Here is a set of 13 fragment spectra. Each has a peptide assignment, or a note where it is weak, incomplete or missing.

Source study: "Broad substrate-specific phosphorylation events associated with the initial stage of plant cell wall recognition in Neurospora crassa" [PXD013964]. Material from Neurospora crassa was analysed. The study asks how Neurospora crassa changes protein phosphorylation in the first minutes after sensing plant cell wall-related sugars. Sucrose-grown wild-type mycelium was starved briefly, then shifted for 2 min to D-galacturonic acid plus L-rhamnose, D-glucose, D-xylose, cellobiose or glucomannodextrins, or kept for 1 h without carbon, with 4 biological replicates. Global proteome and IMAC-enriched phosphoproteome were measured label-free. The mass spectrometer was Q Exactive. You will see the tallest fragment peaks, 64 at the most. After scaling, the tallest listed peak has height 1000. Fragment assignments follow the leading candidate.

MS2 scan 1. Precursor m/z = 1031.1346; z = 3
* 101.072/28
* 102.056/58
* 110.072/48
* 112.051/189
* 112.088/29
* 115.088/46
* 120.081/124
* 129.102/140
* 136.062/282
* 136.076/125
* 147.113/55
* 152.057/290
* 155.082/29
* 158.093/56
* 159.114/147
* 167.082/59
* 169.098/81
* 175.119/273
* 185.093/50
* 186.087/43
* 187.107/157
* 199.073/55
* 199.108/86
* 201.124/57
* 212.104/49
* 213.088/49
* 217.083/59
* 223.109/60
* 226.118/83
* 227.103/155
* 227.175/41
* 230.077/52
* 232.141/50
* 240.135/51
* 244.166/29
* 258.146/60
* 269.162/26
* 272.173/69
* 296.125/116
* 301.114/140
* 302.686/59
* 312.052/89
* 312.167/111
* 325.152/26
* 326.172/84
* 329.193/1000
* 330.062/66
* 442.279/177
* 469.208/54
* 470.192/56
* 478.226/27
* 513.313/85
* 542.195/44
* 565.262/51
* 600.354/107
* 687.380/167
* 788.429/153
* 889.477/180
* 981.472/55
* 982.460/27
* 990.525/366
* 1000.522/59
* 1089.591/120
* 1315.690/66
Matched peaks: none
Proposed peptide: no reliable match

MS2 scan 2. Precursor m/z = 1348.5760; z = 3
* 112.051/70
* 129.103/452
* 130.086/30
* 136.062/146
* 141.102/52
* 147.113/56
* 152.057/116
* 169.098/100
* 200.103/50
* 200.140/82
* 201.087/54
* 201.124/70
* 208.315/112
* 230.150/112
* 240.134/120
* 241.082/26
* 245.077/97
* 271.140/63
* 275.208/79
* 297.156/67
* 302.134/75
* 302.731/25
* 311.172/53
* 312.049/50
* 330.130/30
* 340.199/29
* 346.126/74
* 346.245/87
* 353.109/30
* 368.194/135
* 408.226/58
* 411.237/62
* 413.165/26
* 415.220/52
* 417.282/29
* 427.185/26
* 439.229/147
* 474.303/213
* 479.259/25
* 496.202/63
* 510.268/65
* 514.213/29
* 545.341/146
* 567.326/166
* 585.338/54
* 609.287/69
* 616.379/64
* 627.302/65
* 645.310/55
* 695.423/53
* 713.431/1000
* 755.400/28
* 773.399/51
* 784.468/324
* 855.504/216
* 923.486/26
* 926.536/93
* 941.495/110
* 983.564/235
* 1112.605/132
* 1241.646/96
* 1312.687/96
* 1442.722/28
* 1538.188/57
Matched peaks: none
Proposed peptide: no reliable match

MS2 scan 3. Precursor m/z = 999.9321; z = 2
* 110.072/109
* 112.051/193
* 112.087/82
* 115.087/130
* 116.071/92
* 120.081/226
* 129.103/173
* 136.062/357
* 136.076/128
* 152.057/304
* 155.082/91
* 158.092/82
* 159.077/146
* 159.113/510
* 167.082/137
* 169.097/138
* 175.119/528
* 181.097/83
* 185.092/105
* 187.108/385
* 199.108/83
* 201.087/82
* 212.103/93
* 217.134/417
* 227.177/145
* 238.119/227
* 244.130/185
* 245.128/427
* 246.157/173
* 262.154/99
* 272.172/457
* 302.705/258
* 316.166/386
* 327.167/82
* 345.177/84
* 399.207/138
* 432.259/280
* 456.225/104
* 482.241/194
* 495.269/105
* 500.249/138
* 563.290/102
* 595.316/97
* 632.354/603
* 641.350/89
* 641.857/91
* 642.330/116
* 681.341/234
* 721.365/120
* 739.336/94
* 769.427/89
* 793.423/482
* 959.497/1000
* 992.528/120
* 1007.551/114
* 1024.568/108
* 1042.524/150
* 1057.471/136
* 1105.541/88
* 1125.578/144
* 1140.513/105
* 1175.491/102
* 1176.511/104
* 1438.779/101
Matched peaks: 175.119 [y1 +R], 246.157 [y2 +A], 432.259 [y4 +SV], 595.316 [y5 +Y], 793.423 [y7 +PT], 1057.471 [y9 +PS(ph)], 187.108 [b2 +SV], 244.130 [b3 +G], 345.177 [b4 +T], 158.092 [y1-NH3], 959.497 [y9-H3PO4], 1140.513 [y10-H3PO4], 169.097 [b2-H2O], 327.167 [b4-H2O], 642.330 [b7-H2O], 159.113 [a2], 316.166 [internal PFA], 112.087 [imm(R-NH3)], 120.081 [imm(F)], 136.076 [imm(Y)]
Proposed peptide: SVGTPFATT(ph)PS(ph)PTYSVAR
How sure: high
Also possible: SVGTPFAT(ph)TPS(ph)PTYSVAR, very low

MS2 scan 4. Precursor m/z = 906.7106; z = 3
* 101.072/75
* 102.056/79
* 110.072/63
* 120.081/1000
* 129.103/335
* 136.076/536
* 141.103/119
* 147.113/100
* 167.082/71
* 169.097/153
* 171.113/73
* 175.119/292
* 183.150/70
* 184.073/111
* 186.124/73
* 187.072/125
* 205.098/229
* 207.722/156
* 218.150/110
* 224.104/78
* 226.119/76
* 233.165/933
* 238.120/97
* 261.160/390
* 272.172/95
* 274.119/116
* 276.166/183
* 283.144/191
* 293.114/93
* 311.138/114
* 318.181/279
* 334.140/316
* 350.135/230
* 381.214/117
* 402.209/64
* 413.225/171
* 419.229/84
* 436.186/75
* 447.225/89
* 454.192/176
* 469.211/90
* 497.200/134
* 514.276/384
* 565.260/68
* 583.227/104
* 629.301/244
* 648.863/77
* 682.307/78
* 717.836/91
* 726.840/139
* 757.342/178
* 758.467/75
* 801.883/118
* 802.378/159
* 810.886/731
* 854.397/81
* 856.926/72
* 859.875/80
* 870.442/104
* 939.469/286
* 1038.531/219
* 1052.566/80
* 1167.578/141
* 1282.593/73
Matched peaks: none
Proposed peptide: unassigned

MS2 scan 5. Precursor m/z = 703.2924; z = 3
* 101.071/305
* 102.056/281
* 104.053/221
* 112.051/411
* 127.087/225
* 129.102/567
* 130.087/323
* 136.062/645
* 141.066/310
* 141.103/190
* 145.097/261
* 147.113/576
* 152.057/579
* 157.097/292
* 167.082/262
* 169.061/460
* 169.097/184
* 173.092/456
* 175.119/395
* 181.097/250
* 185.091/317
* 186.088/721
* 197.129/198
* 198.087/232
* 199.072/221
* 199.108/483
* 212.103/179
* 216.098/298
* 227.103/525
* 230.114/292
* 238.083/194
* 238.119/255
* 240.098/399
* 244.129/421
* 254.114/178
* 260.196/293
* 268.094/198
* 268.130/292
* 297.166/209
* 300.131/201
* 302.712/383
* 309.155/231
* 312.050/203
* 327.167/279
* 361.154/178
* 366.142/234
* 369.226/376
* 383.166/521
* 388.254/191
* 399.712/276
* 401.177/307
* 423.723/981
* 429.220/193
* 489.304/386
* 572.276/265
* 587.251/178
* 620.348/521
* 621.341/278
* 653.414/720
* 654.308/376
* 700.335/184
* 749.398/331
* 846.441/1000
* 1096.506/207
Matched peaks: 147.113 [y1 +K], 260.196 [y2 +I], 388.254 [y3 +Q], 489.304 [y4 +T], 620.348 [y5 +M], 846.441 [y7 +PE], 423.723 [y7^2], 186.088 [b2 +AN], 300.131 [b3 +N], 401.177 [b4 +T], 129.102 [y1-H2O], 130.087 [y1-NH3], 169.061 [b2-NH3], 383.166 [b4-H2O], 361.154 [internal MTQ], 587.251 [internal PEMTQ], 700.335 [internal PEMTQI], 101.071 [imm(Q)], 102.056 [imm(E)], 104.053 [imm(M)], 621.341 [y5 M+1]
Proposed peptide: ANNTIT(ph)PSS(ph)SEPEMTQIK
How sure: very low
Also possible: ANNTIT(ph)PS(ph)SSEPEMTQIK, very low; ANNTIT(ph)PSSS(ph)EPEMTQIK, very low; ANNTITPS(ph)S(ph)SEPEMTQIK, very low

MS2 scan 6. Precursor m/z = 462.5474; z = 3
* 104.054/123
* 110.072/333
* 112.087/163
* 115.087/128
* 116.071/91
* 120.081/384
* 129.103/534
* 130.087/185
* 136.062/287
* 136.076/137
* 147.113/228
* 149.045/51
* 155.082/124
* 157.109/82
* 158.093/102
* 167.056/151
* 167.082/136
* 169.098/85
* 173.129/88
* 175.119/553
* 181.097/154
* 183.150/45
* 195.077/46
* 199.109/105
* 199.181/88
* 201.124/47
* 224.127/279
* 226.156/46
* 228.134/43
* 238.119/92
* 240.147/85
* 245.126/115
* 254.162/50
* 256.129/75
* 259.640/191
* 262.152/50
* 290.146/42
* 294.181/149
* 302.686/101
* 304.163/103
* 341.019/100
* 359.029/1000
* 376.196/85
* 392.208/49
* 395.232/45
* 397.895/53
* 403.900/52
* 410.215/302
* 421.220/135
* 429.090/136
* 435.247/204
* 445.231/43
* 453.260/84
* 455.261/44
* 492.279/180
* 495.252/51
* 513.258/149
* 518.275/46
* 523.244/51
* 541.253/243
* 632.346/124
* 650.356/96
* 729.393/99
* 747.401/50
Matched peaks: 147.113 [y1 +K], 294.181 [y2 +F], 395.232 [y3 +T], 492.279 [y4 +P], 650.356 [y6 +GT], 747.401 [y7 +P], 254.162 [b2 +RP], 129.103 [y1-H2O], 130.087 [y1-NH3], 632.346 [y6-H2O], 729.393 [y7-H2O], 410.215 [b4-H3PO4], 541.253 [b5-H3PO4], 238.119 [internal PGT-H2O], 256.129 [internal PGT], 104.054 [imm(M)], 112.087 [imm(R-NH3)], 120.081 [imm(F)]
Proposed peptide: RPSS(ph)MPGTPTFK
How sure: low
Also possible: RPS(ph)SMPGTPTFK, low

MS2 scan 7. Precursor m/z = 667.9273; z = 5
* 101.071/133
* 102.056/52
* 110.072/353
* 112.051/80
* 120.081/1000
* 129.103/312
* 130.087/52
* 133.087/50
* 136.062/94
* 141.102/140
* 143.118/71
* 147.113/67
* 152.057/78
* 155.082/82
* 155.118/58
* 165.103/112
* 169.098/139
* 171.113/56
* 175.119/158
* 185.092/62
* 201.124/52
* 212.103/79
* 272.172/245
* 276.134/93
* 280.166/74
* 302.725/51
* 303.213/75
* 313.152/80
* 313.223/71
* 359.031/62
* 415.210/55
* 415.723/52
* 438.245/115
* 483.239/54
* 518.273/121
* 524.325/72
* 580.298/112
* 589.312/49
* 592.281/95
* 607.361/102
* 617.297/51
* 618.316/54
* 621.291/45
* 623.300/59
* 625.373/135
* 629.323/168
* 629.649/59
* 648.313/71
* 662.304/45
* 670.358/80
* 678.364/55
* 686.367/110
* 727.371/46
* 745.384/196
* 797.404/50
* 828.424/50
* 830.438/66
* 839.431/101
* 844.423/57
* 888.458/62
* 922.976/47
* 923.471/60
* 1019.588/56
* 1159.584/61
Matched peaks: none
Proposed peptide: none found

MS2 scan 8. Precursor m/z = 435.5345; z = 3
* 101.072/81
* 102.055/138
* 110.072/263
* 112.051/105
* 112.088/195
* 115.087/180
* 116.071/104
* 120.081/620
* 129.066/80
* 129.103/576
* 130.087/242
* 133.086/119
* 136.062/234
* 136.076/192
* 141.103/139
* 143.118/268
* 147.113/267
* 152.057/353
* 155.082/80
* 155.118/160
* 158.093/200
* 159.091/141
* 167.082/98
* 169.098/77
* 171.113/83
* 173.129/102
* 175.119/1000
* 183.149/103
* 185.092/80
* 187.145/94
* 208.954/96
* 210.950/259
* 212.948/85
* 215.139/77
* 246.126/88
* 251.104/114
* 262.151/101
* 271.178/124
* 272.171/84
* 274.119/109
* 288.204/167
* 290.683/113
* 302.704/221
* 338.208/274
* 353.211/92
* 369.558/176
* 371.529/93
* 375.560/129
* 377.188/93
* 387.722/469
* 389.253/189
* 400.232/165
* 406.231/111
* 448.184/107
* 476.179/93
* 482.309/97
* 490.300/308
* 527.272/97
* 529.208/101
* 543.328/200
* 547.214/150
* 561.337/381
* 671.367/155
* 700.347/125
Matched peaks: 175.119 [y1 +R], 288.204 [y2 +L], 389.253 [y3 +T], 490.300 [y4 +T], 561.337 [y5 +A], 158.093 [y1-NH3], 271.178 [y2-NH3], 543.328 [y5-H2O], 476.179 [b5-H3PO4], 547.214 [b6-H3PO4], 112.088 [imm(R-NH3)], 120.081 [imm(F)]
Proposed peptide: S(ph)DSGFAVATTLR
How sure: low
Also possible: SDS(ph)GFAVATTLR, low

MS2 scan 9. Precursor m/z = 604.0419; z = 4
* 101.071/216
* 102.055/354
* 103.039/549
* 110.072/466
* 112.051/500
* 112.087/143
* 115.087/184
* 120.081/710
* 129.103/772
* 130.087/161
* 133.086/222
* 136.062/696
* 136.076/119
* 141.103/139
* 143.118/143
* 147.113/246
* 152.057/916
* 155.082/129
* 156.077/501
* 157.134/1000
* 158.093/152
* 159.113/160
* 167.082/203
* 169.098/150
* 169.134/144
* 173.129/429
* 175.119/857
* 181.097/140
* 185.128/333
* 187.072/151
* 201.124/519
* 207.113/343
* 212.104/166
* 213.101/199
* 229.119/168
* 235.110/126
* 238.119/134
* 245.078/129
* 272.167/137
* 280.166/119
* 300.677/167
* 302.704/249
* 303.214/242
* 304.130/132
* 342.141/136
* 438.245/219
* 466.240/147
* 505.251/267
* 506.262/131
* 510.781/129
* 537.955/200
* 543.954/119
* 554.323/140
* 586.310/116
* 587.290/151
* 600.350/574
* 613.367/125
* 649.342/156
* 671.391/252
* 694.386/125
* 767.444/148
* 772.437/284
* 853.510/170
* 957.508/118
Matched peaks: none
Proposed peptide: no confident match

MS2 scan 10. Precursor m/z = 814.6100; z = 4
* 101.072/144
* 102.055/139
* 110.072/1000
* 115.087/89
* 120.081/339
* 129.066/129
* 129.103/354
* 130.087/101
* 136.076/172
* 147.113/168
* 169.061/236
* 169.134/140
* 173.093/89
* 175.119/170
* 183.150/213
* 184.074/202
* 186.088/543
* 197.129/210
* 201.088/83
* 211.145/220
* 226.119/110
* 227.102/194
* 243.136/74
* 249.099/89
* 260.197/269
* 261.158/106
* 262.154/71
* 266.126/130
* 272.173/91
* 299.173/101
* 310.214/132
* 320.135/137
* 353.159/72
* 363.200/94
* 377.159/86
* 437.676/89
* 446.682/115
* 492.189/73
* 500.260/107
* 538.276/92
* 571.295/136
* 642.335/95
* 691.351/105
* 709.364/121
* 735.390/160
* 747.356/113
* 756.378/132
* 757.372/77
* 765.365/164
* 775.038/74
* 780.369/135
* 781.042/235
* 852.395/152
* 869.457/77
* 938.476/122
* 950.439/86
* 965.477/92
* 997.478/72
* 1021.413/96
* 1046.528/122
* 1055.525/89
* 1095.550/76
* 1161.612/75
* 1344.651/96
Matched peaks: none
Proposed peptide: unidentified

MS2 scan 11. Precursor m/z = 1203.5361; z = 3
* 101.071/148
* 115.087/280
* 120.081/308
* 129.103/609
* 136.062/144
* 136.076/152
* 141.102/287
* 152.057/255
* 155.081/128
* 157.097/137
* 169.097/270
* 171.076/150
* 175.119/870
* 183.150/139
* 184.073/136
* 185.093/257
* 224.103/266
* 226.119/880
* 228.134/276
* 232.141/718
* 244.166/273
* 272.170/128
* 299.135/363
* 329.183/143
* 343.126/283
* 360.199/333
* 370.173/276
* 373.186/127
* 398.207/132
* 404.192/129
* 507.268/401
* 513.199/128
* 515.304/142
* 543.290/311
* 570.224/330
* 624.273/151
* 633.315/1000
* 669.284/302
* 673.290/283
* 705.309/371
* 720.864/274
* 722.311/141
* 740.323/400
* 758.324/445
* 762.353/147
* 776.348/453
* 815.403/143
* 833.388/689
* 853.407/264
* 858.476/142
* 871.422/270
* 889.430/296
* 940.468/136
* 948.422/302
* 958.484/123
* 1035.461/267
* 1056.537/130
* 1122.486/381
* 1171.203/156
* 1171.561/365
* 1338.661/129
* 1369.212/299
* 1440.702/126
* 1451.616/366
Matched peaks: none
Proposed peptide: unassigned

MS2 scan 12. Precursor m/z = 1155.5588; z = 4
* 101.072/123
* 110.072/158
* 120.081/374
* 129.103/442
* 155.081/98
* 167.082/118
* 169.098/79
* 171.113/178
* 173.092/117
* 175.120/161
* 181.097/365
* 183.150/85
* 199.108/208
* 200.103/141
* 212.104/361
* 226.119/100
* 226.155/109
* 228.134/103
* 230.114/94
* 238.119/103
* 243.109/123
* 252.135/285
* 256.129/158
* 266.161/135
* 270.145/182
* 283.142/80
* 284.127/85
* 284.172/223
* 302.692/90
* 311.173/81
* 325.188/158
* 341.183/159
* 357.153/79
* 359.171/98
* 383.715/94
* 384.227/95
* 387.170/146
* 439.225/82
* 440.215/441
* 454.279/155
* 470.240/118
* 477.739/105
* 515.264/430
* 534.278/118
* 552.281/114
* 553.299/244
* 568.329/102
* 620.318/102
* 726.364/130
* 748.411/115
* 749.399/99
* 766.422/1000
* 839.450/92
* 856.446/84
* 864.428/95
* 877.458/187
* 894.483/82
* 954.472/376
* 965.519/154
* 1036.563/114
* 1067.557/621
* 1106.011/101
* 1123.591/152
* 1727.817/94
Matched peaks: none
Proposed peptide: no confident match

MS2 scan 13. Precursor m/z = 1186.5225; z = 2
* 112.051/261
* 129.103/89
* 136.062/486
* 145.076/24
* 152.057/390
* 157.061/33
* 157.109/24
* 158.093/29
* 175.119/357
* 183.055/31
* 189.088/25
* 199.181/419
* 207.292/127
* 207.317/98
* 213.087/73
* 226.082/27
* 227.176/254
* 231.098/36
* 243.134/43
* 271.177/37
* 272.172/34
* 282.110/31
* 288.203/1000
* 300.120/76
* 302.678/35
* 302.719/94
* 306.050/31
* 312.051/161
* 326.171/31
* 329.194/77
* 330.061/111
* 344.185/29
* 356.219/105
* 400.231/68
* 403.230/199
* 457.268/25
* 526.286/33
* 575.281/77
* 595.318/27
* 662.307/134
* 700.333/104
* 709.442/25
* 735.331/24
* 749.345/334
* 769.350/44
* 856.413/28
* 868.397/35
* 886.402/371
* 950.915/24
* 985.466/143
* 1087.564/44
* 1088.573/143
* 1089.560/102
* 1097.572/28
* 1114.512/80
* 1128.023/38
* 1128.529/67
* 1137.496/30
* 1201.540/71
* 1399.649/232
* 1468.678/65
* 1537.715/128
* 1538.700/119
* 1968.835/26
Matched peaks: none
Proposed peptide: none found